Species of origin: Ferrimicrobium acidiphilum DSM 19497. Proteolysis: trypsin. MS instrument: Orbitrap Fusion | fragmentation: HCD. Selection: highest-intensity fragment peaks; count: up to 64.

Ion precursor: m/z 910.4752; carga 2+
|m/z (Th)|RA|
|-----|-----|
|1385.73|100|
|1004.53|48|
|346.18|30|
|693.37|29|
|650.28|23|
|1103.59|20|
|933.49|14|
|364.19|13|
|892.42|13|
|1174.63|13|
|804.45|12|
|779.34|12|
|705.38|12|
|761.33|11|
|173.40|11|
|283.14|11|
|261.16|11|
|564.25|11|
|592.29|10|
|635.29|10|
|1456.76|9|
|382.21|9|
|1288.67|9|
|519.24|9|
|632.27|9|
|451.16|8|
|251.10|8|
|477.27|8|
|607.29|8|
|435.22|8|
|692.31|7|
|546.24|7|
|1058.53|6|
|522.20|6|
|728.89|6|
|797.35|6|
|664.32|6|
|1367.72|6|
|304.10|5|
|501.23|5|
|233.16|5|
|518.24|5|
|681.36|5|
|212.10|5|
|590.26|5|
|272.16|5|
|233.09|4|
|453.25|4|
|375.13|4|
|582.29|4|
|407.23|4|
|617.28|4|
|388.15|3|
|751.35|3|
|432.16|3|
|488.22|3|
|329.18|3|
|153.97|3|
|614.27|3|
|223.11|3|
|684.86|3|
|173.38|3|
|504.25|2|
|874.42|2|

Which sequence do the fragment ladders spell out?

At charge 2+, a precursor m/z of 910.4752 gives a neutral mass of 1818.936 Da.

y series, reading in from the C-terminus, initial value water plus a proton (19.018):
y? 477.27: +458.25 = an open gap
y? 592.29: +115.02 = D
y? 705.38: +113.09 = L/I
y? 804.45: +99.07 = V
y? 933.49: +129.04 = E
y? 1004.53: +71.04 = A
y? 1103.59: +99.06 = V
y? 1174.63: +71.04 = A
y? 1288.67: +114.04 = N
y? 1385.73: +97.06 = P
y? 1456.76: +71.03 = A
End of the y ladder to MH+: 363.18 = an open gap

Starting from a proton (1.007), the b series reads from the N-terminus:
b2 251.10: +250.09 = a gap consistent with S + Y
b3 364.19: +113.09 = L/I
b4 435.22: +71.03 = A

That gives [gap 250.09]LAPNAVAEVLD[gap 458.25]; these steps do not settle the rest. L = Leu or Ile.

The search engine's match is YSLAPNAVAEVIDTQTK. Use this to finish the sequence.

250.09 = YS (calculated 250.095)
458.25 = TQTK (calculated 458.249)
Total: 1818.936 Da calculated, 1818.936 Da from the precursor.

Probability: 99%
Assigned peaks:
212.10 → internal-PN
223.11 → a2
233.09 → b2-H2O
251.10 → b2
272.16 → internal-SLA
283.14 → internal-APN
346.18 → b3-H2O
364.19 → b3
382.21 → internal-PNAV
407.23 → a4
435.22 → b4
453.25 → internal-PNAVA
477.27 → y4
582.29 → internal-PNAVAE
592.29 → y5
684.86 → y13-NH3^2
693.37 → y13^2
705.38 → y6
728.89 → y14^2
804.45 → y7
933.49 → y8
1004.53 → y9
1103.59 → y10
1174.63 → y11
1288.67 → y12
1367.72 → y13-H2O
1385.73 → y13
1456.76 → y14